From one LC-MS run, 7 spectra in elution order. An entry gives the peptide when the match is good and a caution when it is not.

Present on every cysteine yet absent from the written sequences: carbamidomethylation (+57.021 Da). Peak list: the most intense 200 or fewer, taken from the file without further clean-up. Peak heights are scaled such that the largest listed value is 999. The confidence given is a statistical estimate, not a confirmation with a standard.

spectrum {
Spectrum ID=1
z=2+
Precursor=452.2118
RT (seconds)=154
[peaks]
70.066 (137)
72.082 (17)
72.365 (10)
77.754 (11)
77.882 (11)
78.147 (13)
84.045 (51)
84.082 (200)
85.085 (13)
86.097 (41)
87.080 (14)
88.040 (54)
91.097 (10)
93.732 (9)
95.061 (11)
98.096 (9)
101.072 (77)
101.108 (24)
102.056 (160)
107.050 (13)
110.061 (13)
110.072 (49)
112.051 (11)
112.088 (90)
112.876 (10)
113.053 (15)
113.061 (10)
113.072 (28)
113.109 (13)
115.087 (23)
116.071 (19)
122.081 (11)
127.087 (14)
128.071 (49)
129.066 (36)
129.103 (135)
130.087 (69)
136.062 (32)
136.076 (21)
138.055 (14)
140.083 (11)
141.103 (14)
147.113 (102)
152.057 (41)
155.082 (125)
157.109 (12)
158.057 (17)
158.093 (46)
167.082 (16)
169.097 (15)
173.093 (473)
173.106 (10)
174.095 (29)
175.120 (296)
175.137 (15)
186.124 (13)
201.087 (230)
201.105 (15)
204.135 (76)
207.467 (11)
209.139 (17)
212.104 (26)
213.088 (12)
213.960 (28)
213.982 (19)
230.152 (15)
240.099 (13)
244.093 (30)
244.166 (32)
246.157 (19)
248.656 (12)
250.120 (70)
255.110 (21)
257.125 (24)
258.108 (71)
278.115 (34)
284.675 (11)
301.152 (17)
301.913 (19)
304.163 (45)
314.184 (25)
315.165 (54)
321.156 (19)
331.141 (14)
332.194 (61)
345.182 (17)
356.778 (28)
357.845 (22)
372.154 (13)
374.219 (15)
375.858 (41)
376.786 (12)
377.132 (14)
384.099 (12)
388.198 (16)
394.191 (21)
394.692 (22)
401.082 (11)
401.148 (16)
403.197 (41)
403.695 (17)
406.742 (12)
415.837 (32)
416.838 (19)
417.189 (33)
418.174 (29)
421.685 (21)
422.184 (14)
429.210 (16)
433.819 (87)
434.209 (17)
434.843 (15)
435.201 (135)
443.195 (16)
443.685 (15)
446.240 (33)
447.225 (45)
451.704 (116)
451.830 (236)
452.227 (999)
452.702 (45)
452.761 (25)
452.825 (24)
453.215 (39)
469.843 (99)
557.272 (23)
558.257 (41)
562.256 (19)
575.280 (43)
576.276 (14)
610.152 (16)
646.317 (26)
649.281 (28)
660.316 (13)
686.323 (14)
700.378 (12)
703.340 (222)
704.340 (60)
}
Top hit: AEGAQN(deam)QGK
Chance of being right: 0.75
Could also be: AEGAQ(deam)NQGK (0.25)
Assigned peaks (first sequence): 84.045: immonium E-H2O, 84.082: immonium K-NH3, 85.085: immonium K-NH3 M+1, 101.072: immonium Q, 101.108: immonium K, 102.056: immonium E, 129.103: y1-H2O, 130.087: y1-NH3, 147.113: y1, 173.093: a2, 174.095: a2 M+1, 186.124: y2-H2O, 201.087: b2, 204.135: y2, 240.099: b3-H2O, 257.125: GAQ internal, 258.108: b3, 314.184: y3-H2O, 315.165: y3-NH3, 332.194: y3, 372.154: QN(deam)Q internal, 429.210: y4-H2O, 447.225: y4, 558.257: y5-NH3, 575.280: y5, 646.317: y6, 703.340: y7, 704.340: y7 M+1

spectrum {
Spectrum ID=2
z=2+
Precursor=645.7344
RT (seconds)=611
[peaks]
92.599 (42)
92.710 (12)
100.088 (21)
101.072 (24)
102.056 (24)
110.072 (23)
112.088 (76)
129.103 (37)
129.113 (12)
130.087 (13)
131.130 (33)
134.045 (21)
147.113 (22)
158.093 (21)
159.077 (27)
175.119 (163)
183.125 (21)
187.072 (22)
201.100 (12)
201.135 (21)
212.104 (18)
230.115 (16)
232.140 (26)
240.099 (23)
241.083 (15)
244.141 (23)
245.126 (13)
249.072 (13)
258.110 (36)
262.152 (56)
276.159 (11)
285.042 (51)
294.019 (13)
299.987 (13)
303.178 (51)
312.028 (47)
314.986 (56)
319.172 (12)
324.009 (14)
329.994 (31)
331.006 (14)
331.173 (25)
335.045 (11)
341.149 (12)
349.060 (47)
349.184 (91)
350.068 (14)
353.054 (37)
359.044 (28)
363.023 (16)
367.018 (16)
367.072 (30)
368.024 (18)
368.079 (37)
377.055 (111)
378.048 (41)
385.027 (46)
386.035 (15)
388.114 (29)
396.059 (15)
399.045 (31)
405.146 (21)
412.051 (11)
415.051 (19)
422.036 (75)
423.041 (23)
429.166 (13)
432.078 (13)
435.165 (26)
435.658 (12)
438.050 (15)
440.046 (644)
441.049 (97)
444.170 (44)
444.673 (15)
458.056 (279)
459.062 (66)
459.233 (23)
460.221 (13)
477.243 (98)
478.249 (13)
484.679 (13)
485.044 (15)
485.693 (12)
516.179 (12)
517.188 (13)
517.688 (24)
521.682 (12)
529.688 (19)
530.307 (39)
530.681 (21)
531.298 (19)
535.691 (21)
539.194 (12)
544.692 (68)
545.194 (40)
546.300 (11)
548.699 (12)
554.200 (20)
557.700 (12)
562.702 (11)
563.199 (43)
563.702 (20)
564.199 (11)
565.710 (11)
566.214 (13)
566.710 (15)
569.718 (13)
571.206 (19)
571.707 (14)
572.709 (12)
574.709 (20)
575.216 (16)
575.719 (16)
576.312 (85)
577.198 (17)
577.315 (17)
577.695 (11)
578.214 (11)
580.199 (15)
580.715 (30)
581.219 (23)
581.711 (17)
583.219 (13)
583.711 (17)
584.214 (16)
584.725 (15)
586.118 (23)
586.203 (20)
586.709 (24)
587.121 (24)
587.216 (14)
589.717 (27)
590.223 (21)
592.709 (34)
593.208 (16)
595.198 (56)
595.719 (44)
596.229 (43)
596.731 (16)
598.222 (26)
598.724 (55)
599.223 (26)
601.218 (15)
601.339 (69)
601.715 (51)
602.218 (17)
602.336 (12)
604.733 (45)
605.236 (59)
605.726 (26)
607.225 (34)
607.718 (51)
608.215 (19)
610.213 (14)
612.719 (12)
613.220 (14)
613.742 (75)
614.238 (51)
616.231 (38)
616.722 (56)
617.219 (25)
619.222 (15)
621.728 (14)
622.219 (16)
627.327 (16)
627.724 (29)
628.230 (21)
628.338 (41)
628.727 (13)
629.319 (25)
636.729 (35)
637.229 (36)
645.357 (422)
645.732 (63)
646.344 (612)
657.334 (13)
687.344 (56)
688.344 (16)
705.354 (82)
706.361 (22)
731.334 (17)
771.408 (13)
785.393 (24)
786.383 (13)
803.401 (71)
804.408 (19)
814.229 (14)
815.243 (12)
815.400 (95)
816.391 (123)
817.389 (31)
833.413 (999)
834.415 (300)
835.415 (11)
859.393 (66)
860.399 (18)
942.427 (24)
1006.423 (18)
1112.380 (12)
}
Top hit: QEM(ox)QEVQSSR and an iron(III) ion in place of three protons (+52.911 Da), position not fixed by the fragments
Chance of being right: 0.90
Assigned peaks: 101.072: a1, 102.056: immonium E, 112.088: immonium R-NH3, 129.113: immonium R, 158.093: y1-NH3, 175.119: y1, 230.115: QE-CO internal, 240.099: QE-H2O internal, 244.141: y2-H2O, 245.126: y2-NH3, 258.110: QE internal, 262.152: y2, 331.173: y3-H2O, 349.184: y3, 405.146: M(ox)QE internal, 440.046: b3-H2O, 441.049: b3-H2O M+1, 458.056: b3, 459.062: b3 M+1, 459.233: y4-H2O, 460.221: y4-NH3, 477.243: y4, 478.249: y4 M+1, 576.312: y5, 577.315: y5 M+1, 581.711: y9 2+, 586.118: b4, 636.729: parent-H2O 2+, 637.229: parent-H2O 2+ M+1, 645.732: parent 2+, 687.344: y6-H2O, 688.344: y6-H2O M+1, 705.354: y6, 706.361: y6 M+1, 814.229: b6, 815.400: y7-H2O, 816.391: y7-NH3, 817.389: y7-NH3 M+1, 833.413: y7, 834.415: y7 M+1, 835.415: y7 M+2

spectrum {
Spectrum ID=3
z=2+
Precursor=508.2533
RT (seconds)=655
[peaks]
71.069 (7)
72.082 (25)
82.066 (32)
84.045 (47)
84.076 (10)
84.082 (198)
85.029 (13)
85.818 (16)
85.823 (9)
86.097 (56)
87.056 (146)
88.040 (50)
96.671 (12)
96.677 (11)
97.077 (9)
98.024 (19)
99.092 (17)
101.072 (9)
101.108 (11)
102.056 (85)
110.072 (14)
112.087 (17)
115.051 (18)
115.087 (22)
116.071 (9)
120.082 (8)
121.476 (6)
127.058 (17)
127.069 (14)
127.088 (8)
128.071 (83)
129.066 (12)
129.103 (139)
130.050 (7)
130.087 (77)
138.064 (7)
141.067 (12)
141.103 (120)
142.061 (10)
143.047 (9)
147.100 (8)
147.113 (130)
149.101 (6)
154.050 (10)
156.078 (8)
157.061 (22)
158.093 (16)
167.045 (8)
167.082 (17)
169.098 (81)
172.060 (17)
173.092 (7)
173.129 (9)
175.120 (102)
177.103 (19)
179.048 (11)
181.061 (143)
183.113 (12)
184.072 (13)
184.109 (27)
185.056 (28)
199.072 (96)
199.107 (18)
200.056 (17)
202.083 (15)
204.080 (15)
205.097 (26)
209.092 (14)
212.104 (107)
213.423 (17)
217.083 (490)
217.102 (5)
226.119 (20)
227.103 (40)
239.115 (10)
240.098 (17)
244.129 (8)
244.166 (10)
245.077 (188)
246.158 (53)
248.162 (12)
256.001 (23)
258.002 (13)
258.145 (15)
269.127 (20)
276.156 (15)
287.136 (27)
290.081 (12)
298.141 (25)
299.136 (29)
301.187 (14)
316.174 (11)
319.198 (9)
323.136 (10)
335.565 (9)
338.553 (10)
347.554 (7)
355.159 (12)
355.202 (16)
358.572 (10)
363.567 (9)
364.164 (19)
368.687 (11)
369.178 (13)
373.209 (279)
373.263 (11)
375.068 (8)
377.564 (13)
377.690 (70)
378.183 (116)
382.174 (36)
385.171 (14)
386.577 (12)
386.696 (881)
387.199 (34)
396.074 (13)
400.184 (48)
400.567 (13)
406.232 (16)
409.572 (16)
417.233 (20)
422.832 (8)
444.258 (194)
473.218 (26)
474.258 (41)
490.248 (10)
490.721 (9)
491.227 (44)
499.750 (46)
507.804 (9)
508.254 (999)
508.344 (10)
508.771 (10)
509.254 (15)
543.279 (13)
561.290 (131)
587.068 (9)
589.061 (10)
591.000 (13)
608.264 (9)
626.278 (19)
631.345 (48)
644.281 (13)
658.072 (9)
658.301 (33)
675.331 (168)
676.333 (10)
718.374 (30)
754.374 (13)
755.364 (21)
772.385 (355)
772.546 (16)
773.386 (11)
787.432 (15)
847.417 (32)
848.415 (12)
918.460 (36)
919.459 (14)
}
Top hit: PAESPQSATK
Chance of being right: 0.65
Assigned peaks: 84.045: immonium E-H2O, 84.082: immonium K-NH3, 101.072: immonium Q, 101.108: immonium K, 102.056: immonium E, 129.103: y1-H2O, 130.087: y1-NH3, 141.103: a2, 147.113: y1, 169.098: b2, 248.162: y2, 298.141: b3, 301.187: y3-H2O, 316.174: y6 2+, 319.198: y3, 385.171: b4, 406.232: y4, 499.750: parent-NH3 2+, 631.345: y6, 718.374: y7, 847.417: y8, 848.415: y8 M+1, 918.460: y9, 919.459: y9 M+1

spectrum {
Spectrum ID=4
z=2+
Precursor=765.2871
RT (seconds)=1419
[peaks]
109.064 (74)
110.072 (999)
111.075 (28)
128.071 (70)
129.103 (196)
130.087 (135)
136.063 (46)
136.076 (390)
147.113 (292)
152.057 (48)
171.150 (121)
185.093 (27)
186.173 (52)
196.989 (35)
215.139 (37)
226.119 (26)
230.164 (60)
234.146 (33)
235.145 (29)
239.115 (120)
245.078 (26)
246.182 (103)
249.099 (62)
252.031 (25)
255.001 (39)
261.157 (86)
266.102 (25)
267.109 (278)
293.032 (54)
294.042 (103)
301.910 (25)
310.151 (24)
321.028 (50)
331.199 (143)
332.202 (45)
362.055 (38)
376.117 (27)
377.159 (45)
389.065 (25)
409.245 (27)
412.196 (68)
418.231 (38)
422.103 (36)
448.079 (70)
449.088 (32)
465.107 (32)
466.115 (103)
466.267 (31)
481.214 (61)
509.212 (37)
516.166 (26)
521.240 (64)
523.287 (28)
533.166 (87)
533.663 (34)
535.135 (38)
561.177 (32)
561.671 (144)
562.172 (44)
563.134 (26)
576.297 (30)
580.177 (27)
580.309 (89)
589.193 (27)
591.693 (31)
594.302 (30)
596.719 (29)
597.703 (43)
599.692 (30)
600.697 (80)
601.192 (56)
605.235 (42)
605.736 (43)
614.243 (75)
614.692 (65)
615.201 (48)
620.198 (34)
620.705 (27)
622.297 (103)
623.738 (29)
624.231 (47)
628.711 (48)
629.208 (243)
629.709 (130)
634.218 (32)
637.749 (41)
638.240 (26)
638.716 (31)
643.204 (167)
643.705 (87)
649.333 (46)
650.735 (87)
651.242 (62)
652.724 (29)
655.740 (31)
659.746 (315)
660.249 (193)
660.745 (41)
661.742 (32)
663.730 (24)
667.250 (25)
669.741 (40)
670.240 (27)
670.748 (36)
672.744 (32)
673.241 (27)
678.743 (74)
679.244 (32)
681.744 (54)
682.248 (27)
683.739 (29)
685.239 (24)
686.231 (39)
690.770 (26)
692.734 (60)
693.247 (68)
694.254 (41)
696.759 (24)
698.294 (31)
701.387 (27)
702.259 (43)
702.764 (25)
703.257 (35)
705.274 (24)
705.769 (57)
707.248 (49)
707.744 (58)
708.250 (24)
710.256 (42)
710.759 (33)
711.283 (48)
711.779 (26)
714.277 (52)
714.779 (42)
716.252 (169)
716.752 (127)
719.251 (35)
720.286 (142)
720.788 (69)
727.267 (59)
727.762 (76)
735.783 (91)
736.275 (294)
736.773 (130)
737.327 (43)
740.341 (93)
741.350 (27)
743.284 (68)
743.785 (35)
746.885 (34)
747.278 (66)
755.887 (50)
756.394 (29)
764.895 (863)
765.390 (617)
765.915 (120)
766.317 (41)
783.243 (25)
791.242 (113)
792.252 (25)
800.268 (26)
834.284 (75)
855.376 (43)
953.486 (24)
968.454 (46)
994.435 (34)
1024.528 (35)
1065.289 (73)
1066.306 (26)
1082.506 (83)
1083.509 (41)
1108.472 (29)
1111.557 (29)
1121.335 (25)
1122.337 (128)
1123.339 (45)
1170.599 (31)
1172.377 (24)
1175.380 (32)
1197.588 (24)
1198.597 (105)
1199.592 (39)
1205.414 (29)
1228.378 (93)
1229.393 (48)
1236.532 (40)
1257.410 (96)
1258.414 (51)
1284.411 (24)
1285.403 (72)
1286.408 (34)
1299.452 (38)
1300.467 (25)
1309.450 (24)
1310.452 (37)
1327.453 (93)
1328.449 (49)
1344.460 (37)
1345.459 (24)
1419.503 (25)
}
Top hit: HEQNIDCGGGYVK plus an iron(III) ion in place of three protons (+52.911 Da), site not determined
Chance of being right: 0.75
Assigned peaks: 110.072: immonium H, 111.075: immonium H M+1, 129.103: y1-H2O, 130.087: y1-NH3, 136.076: immonium Y, 147.113: y1, 246.182: y2, 409.245: y3, 448.079: b3, 466.267: y4, 523.287: y5, 561.177: b10 2+, 580.309: y6, 696.759: y12 2+, 740.341: y7, 741.350: y7 M+1, 855.376: y8, 968.454: y9, 1082.506: y10, 1083.509: y10 M+1, 1121.335: b10

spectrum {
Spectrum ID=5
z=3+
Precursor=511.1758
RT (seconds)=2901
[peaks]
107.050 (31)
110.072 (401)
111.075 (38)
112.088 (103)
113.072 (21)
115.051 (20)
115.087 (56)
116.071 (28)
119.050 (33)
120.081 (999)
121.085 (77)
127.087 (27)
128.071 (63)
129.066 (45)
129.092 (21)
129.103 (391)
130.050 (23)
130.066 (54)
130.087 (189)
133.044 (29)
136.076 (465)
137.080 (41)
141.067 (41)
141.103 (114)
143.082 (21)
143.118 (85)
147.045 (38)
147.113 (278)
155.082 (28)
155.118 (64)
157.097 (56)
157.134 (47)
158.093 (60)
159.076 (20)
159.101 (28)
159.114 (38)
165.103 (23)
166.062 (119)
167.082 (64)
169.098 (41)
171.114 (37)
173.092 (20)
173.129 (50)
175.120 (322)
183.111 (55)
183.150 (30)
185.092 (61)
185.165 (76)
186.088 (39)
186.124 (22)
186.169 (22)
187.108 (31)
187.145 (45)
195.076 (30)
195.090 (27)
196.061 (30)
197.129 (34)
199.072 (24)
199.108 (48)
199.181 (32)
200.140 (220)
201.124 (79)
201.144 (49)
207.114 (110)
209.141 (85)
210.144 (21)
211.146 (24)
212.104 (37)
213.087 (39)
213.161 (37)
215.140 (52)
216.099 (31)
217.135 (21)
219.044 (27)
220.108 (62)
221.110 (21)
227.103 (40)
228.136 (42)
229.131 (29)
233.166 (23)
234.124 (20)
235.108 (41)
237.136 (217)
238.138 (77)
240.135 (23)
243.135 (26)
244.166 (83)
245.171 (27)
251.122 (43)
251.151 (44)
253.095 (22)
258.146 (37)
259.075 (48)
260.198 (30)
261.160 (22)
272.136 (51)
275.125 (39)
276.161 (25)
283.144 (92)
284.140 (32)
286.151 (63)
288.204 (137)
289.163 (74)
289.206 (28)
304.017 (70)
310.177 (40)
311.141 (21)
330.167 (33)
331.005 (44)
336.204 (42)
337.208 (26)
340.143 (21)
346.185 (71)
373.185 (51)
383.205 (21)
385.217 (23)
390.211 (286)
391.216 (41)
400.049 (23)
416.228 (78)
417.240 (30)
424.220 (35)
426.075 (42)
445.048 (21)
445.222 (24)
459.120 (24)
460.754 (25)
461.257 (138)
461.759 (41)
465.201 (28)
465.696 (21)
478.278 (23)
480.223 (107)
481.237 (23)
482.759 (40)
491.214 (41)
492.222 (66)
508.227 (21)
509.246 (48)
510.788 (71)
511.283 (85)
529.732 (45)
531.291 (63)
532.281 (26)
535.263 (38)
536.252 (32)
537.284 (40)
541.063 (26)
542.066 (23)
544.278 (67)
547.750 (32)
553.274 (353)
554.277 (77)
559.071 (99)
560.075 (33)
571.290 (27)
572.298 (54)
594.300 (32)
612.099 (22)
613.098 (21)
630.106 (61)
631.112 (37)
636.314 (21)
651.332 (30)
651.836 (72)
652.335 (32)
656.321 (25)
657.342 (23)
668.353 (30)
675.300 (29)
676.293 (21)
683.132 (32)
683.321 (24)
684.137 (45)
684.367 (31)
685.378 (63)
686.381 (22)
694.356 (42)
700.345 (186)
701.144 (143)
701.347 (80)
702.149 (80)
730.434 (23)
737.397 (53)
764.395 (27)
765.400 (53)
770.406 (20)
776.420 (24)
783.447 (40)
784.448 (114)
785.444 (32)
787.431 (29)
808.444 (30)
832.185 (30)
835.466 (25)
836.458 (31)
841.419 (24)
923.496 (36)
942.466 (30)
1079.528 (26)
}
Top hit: EM(ox)NDAAMFYTNR, carrying an iron(III) ion in place of three protons (+52.911 Da) at an undetermined site
Chance of being right: 0.90
Assigned peaks: 112.088: immonium R-NH3, 120.081: immonium F, 121.085: immonium F M+1, 136.076: immonium Y, 137.080: immonium Y M+1, 158.093: y1-NH3, 175.120: y1, 213.087: b2-CH4SO, 259.075: b2-H2O, 272.136: y2-NH3, 289.163: y2, 373.185: y3-NH3, 390.211: y3, 391.216: y3 M+1, 535.263: y4-H2O, 536.252: y4-NH3, 541.063: b4-H2O, 553.274: y4, 554.277: y4 M+1, 559.071: b4, 560.075: b4 M+1, 612.099: b5-H2O, 630.106: b5, 631.112: b5 M+1, 683.132: b6-H2O, 683.321: y5-NH3, 700.345: y5, 701.144: b6, 701.347: y5 M+1, 702.149: b6 M+1, 832.185: b7

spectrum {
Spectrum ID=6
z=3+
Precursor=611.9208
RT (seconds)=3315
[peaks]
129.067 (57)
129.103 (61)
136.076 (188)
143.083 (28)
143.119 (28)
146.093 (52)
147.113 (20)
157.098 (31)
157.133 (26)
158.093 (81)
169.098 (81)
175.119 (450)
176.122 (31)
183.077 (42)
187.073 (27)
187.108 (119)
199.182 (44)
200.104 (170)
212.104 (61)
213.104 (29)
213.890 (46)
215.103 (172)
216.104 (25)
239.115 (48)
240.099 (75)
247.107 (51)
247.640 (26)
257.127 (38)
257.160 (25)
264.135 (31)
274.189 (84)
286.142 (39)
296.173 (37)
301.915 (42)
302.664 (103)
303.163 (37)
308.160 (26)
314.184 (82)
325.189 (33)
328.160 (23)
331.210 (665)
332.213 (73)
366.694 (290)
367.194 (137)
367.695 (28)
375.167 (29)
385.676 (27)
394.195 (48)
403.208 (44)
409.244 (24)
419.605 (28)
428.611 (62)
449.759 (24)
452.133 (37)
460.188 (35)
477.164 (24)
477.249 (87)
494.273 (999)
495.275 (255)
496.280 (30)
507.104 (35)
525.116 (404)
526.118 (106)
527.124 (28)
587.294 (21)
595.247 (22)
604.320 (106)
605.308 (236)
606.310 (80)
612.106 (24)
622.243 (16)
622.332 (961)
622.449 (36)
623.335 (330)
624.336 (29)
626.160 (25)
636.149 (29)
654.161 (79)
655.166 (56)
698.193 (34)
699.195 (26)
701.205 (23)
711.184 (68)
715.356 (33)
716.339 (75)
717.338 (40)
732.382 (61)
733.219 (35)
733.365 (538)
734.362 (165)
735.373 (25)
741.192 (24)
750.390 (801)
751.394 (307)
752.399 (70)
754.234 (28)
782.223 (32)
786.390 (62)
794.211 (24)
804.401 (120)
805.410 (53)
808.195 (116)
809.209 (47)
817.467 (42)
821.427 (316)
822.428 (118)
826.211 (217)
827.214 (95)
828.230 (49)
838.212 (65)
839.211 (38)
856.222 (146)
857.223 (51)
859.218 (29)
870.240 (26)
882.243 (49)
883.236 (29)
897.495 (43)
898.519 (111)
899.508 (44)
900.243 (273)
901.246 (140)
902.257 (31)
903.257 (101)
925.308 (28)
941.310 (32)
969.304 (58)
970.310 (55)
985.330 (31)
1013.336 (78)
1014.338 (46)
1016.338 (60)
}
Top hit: VDATEESDLAQQYGVR with an iron(III) ion in place of three protons (+52.911 Da); the site is not settled
Chance of being right: 0.90
Assigned peaks: 129.103: GV-CO internal, 136.076: immonium Y, 157.098: GV internal, 158.093: y1-NH3, 175.119: y1, 176.122: y1 M+1, 187.073: DA internal, 187.108: a2, 200.104: AQ internal, 215.103: b2, 216.104: b2 M+1, 247.640: y4 2+, 257.127: QQ internal, 257.160: y2-NH3, 274.189: y2, 286.142: b3, 314.184: y3-NH3, 328.160: AQQ internal, 331.210: y3, 332.213: y3 M+1, 477.249: y4-NH3, 494.273: y4, 495.275: y4 M+1, 496.280: y4 M+2, 595.247: y10 2+, 605.308: y5-NH3, 606.310: y5-NH3 M+1, 622.332: y5, 623.335: y5 M+1, 624.336: y5 M+2, 733.365: y6-NH3, 734.362: y6-NH3 M+1, 750.390: y6, 751.394: y6 M+1, 752.399: y6 M+2, 804.401: y7-NH3, 805.410: y7-NH3 M+1, 821.427: y7, 822.428: y7 M+1, 882.243: b8-H2O, 900.243: b8, 901.246: b8 M+1, 902.257: b8 M+2, 985.330: a9, 1013.336: b9, 1014.338: b9 M+1

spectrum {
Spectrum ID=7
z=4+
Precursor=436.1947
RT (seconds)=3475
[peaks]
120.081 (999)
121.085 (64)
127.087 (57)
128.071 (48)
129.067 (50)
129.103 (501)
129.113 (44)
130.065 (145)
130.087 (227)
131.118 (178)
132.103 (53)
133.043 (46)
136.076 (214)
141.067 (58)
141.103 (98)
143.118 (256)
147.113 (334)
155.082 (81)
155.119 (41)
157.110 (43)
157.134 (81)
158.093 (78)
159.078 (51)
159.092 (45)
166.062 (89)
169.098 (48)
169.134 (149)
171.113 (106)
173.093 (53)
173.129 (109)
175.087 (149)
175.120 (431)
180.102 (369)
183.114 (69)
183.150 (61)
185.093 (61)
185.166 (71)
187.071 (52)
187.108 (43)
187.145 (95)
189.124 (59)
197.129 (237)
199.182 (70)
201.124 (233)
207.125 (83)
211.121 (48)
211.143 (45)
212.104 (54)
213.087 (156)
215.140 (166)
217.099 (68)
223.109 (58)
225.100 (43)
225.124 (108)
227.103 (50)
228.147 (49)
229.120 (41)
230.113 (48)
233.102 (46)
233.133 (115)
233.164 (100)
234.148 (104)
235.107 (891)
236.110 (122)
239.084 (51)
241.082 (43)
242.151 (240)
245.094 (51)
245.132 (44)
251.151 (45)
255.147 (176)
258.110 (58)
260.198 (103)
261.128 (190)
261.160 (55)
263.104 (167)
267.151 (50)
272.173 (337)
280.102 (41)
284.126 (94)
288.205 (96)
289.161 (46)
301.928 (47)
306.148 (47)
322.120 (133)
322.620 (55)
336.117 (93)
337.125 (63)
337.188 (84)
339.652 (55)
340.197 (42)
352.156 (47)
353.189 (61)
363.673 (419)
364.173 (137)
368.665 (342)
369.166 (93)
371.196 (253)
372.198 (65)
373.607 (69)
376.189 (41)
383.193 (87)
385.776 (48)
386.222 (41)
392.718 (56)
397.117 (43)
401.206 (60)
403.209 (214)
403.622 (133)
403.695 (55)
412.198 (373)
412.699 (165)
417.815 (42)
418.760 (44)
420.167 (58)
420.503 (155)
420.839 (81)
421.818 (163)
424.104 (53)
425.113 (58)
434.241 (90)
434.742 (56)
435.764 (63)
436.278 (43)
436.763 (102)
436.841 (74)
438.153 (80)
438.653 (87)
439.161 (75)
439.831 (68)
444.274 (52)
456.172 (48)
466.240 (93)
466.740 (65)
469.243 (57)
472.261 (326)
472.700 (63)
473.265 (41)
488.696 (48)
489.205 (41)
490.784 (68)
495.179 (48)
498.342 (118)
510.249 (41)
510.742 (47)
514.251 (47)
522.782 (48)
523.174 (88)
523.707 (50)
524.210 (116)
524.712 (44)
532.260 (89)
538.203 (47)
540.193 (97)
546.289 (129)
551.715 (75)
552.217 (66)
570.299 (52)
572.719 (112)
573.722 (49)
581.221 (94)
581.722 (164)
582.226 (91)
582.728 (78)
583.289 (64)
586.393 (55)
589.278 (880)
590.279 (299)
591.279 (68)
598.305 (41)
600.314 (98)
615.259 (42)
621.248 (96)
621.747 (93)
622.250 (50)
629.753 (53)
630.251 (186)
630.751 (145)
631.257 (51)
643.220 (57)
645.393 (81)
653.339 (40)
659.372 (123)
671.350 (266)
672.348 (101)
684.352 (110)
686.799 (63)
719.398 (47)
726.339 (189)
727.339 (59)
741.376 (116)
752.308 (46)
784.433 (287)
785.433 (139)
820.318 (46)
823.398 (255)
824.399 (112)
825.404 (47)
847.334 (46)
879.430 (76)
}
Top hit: LQELPDAVPHGEMPR + an iron(III) ion in place of three protons (+52.911 Da) (site open)
Chance of being right: 0.90
Assigned peaks: 129.113: immonium R, 157.110: y1-H2O, 158.093: y1-NH3, 175.120: y1, 225.124: b2-NH3, 242.151: b2, 255.147: y2-NH3, 272.173: y2, 363.673: y6 2+, 364.173: y6 2+ M+1, 371.196: b3, 372.198: b3 M+1, 412.198: y7 2+, 412.699: y7 2+ M+1, 420.167: y11 3+, 514.251: y4-H2O, 532.260: y4, 581.221: y10 2+, 589.278: y5, 590.279: y5 M+1, 591.279: y5 M+2, 629.753: y11 2+, 726.339: y6, 727.339: y6 M+1, 823.398: y7, 824.399: y7 M+1, 825.404: y7 M+2

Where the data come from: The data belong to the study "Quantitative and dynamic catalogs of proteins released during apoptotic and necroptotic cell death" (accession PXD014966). The sample was sourced from Homo sapiens. Conditions of this sample: time: 7 h; method: label-free. Digested with trypsin. The technique used to fragment the peptides was HCD.